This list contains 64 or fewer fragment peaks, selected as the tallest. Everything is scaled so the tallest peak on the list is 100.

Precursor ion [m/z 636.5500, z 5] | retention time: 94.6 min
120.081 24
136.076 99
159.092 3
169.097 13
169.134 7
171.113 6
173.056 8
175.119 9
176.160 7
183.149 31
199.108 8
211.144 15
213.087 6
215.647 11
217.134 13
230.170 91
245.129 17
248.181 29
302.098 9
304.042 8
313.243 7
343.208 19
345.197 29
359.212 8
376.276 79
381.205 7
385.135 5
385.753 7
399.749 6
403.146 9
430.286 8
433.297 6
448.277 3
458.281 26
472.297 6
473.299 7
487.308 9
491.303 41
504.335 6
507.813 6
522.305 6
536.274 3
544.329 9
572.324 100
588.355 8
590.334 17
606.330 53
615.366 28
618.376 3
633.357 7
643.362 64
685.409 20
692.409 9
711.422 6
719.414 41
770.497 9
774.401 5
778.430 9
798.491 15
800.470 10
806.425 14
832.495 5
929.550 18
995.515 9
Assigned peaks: {"376.276": "y1 +K(tmt)", "491.303": "y2 +D", "606.330": "y3 +D", "719.414": "y4 +I", "832.495": "y5 +I", "929.550": "y6 +P", "345.197": "b1 +(tmt)-D", "458.281": "b2 +I", "572.324": "b3 +N", "643.362": "b4 +A", "806.425": "b5 +Y", "430.286": "a2", "544.329": "a3", "615.366": "a4", "778.430": "a5", "171.113": "TP-CO internal", "173.056": "N(deam)G internal", "183.149": "LP-CO internal", "199.108": "TP internal", "211.144": "LP internal", "217.134": "PF-CO internal", "245.129": "PF internal", "302.098": "N(deam)GE internal", "403.146": "N(deam)GET internal", "487.308": "EK(tmt) internal", "588.355": "TEK(tmt) internal", "685.409": "PTEK(tmt) internal", "798.491": "PTEK(tmt)L internal", "120.081": "imm. F", "136.076": "imm. Y", "230.170": "tag ion"}
Candidates, best first:
* (tmt)-DINAYN(deam)GETPTEK(tmt)LPFPIIDDK(tmt), moderate, 65%
* (tmt)-DINAYNGETPTEK(tmt)LPFPIIDDK(tmt) picked at isotope +1, very weak, 20%
Protein's organism: Mus musculus; Precursor neutral mass: 3177.714 Da

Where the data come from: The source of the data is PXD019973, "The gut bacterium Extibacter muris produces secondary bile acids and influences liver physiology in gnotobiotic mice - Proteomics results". In terms of species, the sample is from Mus musculus. Experimental condition: material: liver. Proteolysis was carried out with trypsin. MS used: Q Exactive HF.